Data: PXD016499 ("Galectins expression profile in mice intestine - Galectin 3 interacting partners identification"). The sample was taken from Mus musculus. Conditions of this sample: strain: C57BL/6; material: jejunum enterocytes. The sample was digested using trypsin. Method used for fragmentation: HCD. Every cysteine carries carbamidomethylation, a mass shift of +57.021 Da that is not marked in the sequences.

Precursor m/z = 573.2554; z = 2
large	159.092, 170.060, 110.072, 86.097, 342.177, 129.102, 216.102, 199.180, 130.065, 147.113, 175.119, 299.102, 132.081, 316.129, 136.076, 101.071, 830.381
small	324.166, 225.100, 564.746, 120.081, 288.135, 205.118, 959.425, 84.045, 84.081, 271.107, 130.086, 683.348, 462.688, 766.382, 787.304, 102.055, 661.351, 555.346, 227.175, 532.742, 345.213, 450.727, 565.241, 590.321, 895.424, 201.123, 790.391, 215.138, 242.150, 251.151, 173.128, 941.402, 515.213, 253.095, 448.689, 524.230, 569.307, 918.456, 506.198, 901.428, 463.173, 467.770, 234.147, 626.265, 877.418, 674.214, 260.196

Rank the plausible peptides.
1. WEM[Oxidation]NNIHSV (99%)

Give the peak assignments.
159.09 is immonium W; 110.07 is immonium H; 86.10 is immonium L/I; 342.18 is y3; 316.13 is b2; 830.38 is y7; 324.17 is y3-H2O; 225.10 is int. HS; 564.75 is parent-NH3^2; 288.14 is a2; 205.12 is y2; 959.43 is y8; 84.05 is immonium E-H2O; 683.35 is y6; 462.69 is b7-NH3^2; 766.38 is y7-CH4SO; 787.30 is b6-NH3; 102.06 is immonium E; 895.42 is y8-CH4SO; 251.15 is int. IH; 941.40 is b7; 569.31 is y5; 506.20 is b8-NH3^2

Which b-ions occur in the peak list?
b2 and b7.

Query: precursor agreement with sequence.
Theory gives m/z 573.2558; the error is then -0.8 ppm.

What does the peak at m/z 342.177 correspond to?
The peak at m/z 342.177 is the ion y3, which here means the last 3 residues (HSV), charge 1+.

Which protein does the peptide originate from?
N-acetylgalactosaminyltransferase 7 (Galnt7, Q80VA0), residues 649 to 657.